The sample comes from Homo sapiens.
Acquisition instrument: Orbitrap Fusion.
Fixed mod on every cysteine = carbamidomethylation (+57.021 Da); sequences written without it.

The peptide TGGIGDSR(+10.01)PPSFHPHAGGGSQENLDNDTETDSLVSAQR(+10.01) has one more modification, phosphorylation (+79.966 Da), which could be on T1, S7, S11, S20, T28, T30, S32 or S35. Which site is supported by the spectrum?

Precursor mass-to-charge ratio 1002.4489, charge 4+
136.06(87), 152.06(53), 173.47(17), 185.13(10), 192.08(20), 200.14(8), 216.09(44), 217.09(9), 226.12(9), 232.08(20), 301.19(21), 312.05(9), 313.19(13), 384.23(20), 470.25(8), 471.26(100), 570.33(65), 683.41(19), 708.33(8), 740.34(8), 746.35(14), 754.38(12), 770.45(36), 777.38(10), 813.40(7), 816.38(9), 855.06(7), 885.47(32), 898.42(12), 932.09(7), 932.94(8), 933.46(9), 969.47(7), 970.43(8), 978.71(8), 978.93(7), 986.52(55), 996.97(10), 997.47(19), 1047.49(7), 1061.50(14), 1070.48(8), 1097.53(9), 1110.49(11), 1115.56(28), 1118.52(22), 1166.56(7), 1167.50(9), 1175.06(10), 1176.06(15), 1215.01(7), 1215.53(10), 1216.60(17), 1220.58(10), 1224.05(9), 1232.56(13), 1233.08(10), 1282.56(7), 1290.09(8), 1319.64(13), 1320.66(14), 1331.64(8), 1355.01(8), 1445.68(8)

Site: S20. Peptide: TGGIGDSR(+10.01)PPSFHPHAGGGS(+79.97)QENLDNDTETDSLVSAQR(+10.01). Judged by b22++ at 1110.49, y11+ at 1216.60 and b24++ at 1224.05, the fit is to S20 and not to T28. What is seen for b15++ at 777.38 and b13+ at 1319.64 fits S20 and does not fit S11. Ion evidence (y9+ at 986.52, y10+ at 1115.56 and y11+ at 1216.60) fits S20, not T30.

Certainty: 0.95
Peak annotations:
- 185.13: y1+
- 217.09: internal DT
- 313.19: y2+
- 384.23: y3+
- 471.26: y4+
- 570.33: y5+
- 683.41: y6+
- 754.38: b8+
- 770.45: y7+
- 777.38: b15++
- 816.38: b24+++
- 885.47: y8+
- 932.94: b20-H3PO4++
- 986.52: y9+
- 996.97: b21-H3PO4++
- 997.47: b21-H3PO4++ iso1
- 1061.50: b22-H3PO4++
- 1110.49: b22++
- 1115.56: y10+
- 1118.52: b23-H3PO4++
- 1167.50: b23++
- 1175.06: b24-H3PO4++
- 1215.53: b24-NH3++
- 1216.60: y11+
- 1224.05: b24++
- 1319.64: b13+
- 1320.66: b13+ iso1
- 1331.64: y12+
- 1445.68: y13+